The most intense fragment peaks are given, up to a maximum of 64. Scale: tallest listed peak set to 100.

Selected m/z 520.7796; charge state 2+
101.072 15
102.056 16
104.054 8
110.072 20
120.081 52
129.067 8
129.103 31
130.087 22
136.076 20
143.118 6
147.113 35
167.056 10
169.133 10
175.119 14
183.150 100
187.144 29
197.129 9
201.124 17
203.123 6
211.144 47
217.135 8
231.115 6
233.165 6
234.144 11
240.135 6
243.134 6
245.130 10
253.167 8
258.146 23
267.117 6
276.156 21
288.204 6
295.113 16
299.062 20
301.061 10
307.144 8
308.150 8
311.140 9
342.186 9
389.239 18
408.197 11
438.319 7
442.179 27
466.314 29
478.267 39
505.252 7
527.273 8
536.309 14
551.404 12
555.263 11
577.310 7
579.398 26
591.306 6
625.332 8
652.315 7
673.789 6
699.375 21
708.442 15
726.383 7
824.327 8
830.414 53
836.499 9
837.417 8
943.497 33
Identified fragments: 147.113 is y1, 276.156 is y2, 389.239 is y3, 536.309 is y4, 699.375 is y5, 830.414 is y6, 943.497 is y7, 211.144 is b2, 342.186 is b3, 505.252 is b4, 652.315 is b5, 129.103 is y1-H2O, 130.087 is y1-NH3, 258.146 is y2-H2O, 183.150 is a2, 243.134 is int(IE), 245.130 is int(LM), 267.117 is int(MY-CO), 295.113 is int(MY), 311.140 is int(YF), 408.197 is int(LMY), 442.179 is int(MYF), 555.263 is int(LMYF), 102.056 is imm. E, 104.054 is imm. M, 120.081 is imm. F, 136.076 is imm. Y
Leading candidate: PLMYFIEK
Estimated probability: 0.99
Theoretical neutral mass: 1039.5412 Da
Precursor mass error: +3.3 ppm
Matched intensity: 59%
Cleavages seen: 7 of 7
From protein: Myomesin-2 (MYOM2, P54296)
Location: 541-548
Organism: Homo sapiens
Specificity: one end was not made by the enzyme
Order not shown by the fragments: none

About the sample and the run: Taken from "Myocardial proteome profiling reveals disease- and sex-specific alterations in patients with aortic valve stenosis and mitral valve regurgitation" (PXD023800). Sampled organism(s): Homo sapiens. Sample conditions: run type: pooled QC; method: Q Exactive HF-X, label-free data-dependent acquisition, unfractionated. Peptides were produced with trypsin as the protease. Frag. method: HCD.